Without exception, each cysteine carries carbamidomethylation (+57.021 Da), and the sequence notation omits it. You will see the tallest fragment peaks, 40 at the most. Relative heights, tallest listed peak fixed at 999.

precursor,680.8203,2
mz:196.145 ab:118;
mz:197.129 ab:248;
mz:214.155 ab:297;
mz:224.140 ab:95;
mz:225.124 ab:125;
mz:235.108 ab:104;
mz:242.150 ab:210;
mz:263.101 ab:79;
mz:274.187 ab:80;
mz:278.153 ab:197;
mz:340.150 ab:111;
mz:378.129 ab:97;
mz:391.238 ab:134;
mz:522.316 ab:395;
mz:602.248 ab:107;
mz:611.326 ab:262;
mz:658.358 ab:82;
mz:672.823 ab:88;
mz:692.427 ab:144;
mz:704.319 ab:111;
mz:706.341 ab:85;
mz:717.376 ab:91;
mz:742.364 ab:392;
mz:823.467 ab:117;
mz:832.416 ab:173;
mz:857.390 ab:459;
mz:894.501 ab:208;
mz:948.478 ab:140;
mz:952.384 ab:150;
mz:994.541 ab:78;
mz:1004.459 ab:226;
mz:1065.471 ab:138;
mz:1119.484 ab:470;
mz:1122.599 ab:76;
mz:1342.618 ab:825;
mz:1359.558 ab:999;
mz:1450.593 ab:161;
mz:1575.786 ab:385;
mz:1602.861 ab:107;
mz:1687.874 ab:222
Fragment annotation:
| m/z | ion |
|---|---|
| 214.155 | a2 |
| 224.140 | b2-H2O |
| 225.124 | b2-NH3 |
| 242.150 | b2 |
| 278.153 | y2 |
| 340.150 | b3-NH3 |
| 378.129 | internal DFD |
| 391.238 | y3 |
| 602.248 | b5-NH3 |
| 611.326 | y5 |
| 742.364 | y6 |
| 857.390 | y7 |
| 952.384 | b8-H2O |
| 1004.459 | y8 |
| 1065.471 | b9-H2O |
| 1119.484 | y9 |
Rank 1: QLDFDMGYLMK
Assignment confidence: 99%
Modifications: none
Elemental formula: C61H93N13O18S2
Share of listed intensity explained: 40%
Bond coverage: 7 of 10
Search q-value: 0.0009
Source protein: Cupin type-2 domain-containing protein (SMACR_00526, A0A8S9A5J4)
Protein positions: 171-181
Species: Sordaria macrospora
Measured neutral mass: 1359.626 Da
Stretches of unproven order: Q1-L2, G7-Y8, M10-K11

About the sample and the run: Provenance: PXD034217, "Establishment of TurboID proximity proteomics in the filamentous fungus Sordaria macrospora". The sample was obtained from Sordaria macrospora. Sample details: material: mycelium; medium: Sordaria Westergaard's medium with 50 nM biotin and 40 mg/L arginine; time: 4 days growth; treatment: biotin boost 10 µM, 30 min; extract: biotin affinity purification (Strep-Tactin). For digestion, trypsin was used. The mass spectrometer was Q Exactive HF. Note that fragments of known charge are reported as if singly charged.